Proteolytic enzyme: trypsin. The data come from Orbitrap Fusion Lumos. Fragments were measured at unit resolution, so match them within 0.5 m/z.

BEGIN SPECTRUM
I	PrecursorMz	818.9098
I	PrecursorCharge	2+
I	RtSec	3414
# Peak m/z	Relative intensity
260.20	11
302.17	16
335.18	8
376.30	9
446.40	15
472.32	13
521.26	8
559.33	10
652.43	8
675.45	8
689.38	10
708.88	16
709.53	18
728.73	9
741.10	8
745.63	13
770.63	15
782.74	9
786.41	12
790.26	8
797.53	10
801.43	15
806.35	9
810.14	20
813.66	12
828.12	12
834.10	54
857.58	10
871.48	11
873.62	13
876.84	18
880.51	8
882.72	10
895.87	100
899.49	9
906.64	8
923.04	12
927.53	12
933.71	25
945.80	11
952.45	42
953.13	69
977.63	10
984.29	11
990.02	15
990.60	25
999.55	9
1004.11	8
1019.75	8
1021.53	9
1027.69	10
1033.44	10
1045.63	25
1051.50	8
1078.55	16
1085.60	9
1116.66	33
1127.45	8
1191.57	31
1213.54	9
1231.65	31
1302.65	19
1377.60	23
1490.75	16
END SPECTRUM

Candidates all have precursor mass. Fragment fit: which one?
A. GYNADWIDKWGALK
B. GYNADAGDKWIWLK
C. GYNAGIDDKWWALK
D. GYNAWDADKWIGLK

Result: B, GYNADAGDKWIWLK. b and y ions with a match: 12 for A, 18 for B, 11 for C and 12 for D.

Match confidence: 99%
Explained peaks:
y2 260.20
b3 335.18
y3 446.40
b5 521.26
y4 559.33
b12++ 689.38
y12++ 708.88
parent-H2O++ 810.14
y6 873.62
y8 1045.63
b10 1078.55
y9 1116.66
b11 1191.57
y10 1231.65
y11 1302.65
b12 1377.60
b13 1490.75